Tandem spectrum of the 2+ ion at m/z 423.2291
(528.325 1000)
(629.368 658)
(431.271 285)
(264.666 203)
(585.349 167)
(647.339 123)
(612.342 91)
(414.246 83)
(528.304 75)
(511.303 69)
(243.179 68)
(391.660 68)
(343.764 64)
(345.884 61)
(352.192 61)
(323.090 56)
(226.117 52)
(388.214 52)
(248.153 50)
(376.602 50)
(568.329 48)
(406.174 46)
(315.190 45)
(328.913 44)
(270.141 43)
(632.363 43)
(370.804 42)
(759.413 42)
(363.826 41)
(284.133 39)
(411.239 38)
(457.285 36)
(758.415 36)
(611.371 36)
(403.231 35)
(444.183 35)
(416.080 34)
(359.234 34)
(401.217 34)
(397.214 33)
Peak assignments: 431.271 y3 +QKR, 528.325 y4 +P, 264.666 y4++, 629.368 y5 +T, 315.190 y5++, 758.415 y6 +E, 414.246 y3-NH3, 511.303 y4-NH3, 612.342 y5-NH3, 226.117 int. PQ
Interpretation: SETPQKR
Probability: 99%
Molecular formula: C34H60N12O13
Theoretical neutral mass: 844.4403 Da
Share of listed intensity explained: 61%
Bond coverage: 4 of 6
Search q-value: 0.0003
From protein: tRNA-2-methylthio-N(6)-dimethylallyladenosine synthase (miaB, A0A0H3C5U7)
Position in protein: 2-8
Observed mass: 844.444 Da
Residues the ladder does not order: Q5-R7

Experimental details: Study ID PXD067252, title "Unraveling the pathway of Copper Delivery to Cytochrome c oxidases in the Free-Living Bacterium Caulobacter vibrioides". The specimen is from Caulobacter vibrioides NA1000. Recorded for this sample: strain: NA1000; material: whole cells. The peptides result from digestion with trypsin. MS instrument: timsTOF Pro.